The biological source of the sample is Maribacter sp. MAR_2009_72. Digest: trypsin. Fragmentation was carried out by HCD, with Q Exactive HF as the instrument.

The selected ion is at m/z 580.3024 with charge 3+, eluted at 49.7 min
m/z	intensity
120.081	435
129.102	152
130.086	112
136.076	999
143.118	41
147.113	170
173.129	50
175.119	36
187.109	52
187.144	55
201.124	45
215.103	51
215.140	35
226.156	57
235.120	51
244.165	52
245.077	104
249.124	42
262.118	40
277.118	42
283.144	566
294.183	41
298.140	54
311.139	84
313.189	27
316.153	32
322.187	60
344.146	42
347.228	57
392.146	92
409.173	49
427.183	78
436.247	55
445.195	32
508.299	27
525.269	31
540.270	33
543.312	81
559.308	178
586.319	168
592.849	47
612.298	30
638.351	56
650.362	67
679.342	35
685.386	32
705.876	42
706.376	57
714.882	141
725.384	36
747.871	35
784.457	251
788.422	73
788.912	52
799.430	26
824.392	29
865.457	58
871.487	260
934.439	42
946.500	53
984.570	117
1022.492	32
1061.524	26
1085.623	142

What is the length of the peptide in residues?
Residues: 15.

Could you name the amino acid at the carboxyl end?
Lysine, symbol K.

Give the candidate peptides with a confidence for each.
YFEDVTLSPKPDSIK (secure, 99%)

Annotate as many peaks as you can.
* 136.08 = imm(Y)
* 283.14 = a2
* 120.08 = imm(F)
* 871.49 = y8
* 784.46 = y7
* 559.31 = y5
* 147.11 = y1
* 129.10 = y1-H2O
* 1085.62 = y10
* 714.88 = y13²⁺
* 984.57 = y9
* 130.09 = y1-NH3
* 245.08 = int. ED
* 392.15 = int. FED
* 311.14 = b2
* 543.31 = y10²⁺
* 788.42 = y14²⁺
* 650.36 = y12²⁺
* 706.38 = y13-NH3²⁺
* 347.23 = y3
* 226.16 = int. PK
* 638.35 = int. PKPDSI
* 436.25 = y8²⁺
* 187.14 = int. TL-CO
* 298.14 = int. DVT-H2O
* 187.11 = int. DV-CO
* 215.10 = int. DV
* 173.13 = int. VT-CO
* 592.85 = y11²⁺
* 201.12 = int. VT
* 277.12 = int. FE
* 249.12 = int. FE-CO
* 344.15 = int. EDV
* 705.88 = y13-H2O²⁺
* 215.14 = int. TL
* 316.15 = int. DVT
* 445.20 = int. EDVT
* 525.27 = int. PKPDS
* 313.19 = int. SPK

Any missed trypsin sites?
No.

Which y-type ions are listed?
y1, y3, y5, y7, y8, y9, y10, y11, y12, y13 and y14.

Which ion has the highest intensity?
Peak at m/z 136.076, assigned imm(Y): the immonium ion of tyrosine.